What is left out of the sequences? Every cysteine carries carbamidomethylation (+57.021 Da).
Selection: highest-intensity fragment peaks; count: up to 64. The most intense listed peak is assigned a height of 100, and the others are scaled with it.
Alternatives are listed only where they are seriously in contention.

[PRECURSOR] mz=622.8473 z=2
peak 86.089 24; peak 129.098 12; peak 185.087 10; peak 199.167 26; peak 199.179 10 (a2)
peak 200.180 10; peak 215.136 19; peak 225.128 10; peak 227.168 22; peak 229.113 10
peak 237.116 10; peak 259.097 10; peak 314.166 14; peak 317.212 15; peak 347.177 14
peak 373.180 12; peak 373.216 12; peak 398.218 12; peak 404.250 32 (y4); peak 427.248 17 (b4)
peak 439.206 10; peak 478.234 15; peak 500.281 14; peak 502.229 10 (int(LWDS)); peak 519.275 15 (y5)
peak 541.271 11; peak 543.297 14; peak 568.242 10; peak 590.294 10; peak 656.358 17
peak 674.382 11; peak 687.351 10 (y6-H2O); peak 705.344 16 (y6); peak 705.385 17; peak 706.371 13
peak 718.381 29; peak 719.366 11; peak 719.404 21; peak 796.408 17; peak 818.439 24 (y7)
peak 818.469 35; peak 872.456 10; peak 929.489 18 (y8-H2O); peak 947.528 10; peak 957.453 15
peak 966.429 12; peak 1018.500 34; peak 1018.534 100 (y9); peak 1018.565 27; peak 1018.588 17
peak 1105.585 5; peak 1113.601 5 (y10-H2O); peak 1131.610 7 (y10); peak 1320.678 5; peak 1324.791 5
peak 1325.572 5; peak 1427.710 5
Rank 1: LIAELWDSGIK
ID confidence: high
Chemical formula: C58H93N13O17 | Explained intensity: 29% | Observed mass: 1243.680 Da | Order not fixed by the main ion series: A3-E4, S8-K11

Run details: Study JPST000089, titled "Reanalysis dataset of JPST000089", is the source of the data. Sample source (organism): Homo sapiens. The enzyme used for digestion was trypsin. Measured on TripleTOF 5600.